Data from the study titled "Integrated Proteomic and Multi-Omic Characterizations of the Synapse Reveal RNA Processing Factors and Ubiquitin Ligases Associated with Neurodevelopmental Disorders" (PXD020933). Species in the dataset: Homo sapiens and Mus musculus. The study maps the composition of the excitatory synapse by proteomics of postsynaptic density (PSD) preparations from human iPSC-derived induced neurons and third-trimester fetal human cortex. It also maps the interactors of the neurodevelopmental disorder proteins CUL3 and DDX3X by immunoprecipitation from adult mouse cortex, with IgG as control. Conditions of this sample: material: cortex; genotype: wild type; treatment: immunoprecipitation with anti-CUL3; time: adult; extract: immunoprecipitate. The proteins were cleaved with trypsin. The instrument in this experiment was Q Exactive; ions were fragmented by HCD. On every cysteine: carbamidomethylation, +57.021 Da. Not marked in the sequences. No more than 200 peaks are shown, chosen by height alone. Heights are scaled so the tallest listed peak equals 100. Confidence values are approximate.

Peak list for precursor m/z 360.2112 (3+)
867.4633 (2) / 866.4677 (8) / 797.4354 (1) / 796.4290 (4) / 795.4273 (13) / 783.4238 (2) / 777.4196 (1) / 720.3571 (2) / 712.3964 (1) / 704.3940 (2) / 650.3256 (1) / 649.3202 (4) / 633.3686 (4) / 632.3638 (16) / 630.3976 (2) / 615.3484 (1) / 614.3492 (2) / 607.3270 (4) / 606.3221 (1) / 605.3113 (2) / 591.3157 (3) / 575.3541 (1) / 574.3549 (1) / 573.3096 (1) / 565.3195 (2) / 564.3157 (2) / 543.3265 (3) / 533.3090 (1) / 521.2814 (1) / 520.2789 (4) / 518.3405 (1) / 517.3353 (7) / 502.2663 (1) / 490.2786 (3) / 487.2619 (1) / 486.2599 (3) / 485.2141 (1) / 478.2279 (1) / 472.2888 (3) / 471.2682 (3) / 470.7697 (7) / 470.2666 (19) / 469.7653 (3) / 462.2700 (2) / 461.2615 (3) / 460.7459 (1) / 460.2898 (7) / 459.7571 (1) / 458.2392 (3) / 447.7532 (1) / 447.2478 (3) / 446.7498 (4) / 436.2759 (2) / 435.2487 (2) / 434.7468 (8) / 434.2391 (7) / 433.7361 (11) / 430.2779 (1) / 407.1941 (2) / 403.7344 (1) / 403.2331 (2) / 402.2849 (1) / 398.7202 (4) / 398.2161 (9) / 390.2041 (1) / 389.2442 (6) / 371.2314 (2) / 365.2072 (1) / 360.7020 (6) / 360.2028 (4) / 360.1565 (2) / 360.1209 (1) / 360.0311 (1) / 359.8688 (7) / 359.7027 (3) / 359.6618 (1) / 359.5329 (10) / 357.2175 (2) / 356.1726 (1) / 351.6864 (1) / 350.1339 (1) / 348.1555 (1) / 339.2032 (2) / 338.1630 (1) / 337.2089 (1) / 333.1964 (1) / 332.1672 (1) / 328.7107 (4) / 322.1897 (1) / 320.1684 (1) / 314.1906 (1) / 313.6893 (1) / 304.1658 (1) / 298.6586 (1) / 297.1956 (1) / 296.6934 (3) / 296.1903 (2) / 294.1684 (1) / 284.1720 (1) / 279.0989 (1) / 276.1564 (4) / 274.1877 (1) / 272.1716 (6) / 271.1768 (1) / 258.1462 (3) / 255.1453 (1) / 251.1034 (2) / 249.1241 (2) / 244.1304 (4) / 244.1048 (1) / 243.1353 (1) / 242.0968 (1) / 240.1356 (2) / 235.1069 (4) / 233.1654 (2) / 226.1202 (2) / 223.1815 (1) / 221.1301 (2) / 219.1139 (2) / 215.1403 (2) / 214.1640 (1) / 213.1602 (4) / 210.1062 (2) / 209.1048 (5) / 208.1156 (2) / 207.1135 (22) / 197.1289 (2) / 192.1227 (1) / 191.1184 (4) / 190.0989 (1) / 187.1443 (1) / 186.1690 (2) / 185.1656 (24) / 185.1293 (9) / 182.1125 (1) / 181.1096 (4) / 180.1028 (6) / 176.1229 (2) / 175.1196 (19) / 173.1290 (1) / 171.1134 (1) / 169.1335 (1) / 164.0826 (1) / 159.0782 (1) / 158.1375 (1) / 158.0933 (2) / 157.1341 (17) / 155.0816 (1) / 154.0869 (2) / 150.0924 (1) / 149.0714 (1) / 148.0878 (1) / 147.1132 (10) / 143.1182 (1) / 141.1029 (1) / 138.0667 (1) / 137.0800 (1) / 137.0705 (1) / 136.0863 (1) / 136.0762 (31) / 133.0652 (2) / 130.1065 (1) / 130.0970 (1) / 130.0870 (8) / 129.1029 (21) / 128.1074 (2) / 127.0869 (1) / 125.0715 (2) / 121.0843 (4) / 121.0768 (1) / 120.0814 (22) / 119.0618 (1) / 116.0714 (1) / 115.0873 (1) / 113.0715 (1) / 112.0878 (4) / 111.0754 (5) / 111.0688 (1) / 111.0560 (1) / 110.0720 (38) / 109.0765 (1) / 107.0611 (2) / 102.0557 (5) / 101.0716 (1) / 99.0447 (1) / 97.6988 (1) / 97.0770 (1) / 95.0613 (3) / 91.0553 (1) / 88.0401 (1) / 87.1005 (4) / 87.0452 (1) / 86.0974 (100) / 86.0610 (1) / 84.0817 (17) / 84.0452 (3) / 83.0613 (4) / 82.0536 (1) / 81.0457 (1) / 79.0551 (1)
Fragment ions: 147.1132 -> y1 +K | 276.1564 -> y2 +E | 389.2442 -> y3 +L | 517.3353 -> y4 +K | 632.3638 -> y5 +D | 795.4273 -> y6 +Y | 398.2161 -> y6²⁺ | 866.4677 -> y7 +A | 433.7361 -> y7²⁺ | 490.2786 -> y8²⁺ +L | 213.1602 -> b2 +VL | 129.1029 -> y1-H2O | 130.0870 -> y1-NH3 | 258.1462 -> y2-H2O | 371.2314 -> y3-H2O | 614.3492 -> y5-H2O | 777.4196 -> y6-H2O | 185.1656 -> a2 | 157.1341 -> int. LA-CO | 185.1293 -> int. LA | 207.1135 -> int. AY-CO | 215.1403 -> int. LE-CO | 235.1069 -> int. AY | 243.1353 -> int. LE | 244.1304 -> int. DK | 251.1034 -> int. YD-CO | 279.0989 -> int. YD | 350.1339 -> int. AYD | 357.2175 -> int. DKL | 407.1941 -> int. YDK | 478.2279 -> int. AYDK | 486.2599 -> int. DKLE | 520.2789 -> int. YDKL | 84.0452 -> imm. E-H2O | 84.0817 -> imm. K-NH3 | 86.0974 -> imm. L/I | 88.0401 -> imm. D | 102.0557 -> imm. E | 136.0762 -> imm. Y | 87.1005 -> imm. L/I isotope | 130.1065 -> y1-H2O isotope | 137.0800 -> imm. Y isotope | 158.1375 -> int. LA-CO isotope | 186.1690 -> a2 isotope | 208.1156 -> int. AY-CO isotope | 214.1640 -> b2 isotope | 398.7202 -> y6²⁺ isotope | 434.2391 -> y7²⁺ isotope | 487.2619 -> int. DKLE isotope | 518.3405 -> y4 isotope | 521.2814 -> int. YDKL isotope | 615.3484 -> y5-H2O isotope | 633.3686 -> y5 isotope | 796.4290 -> y6 isotope | 797.4354 -> y6 2nd isotope | 867.4633 -> y7 isotope
Putative peptide: VLAYDKLEK - 0.99
Formula: C50H83N11O15
Theoretical neutral mass: 1077.6070 Da
Mass error: +4.4 ppm
Explained intensity: 54%
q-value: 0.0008
Source protein: Myosin-10 (Myh10, Q61879)
Measured neutral mass: 1077.612 Da
Residues whose order the peaks leave open: none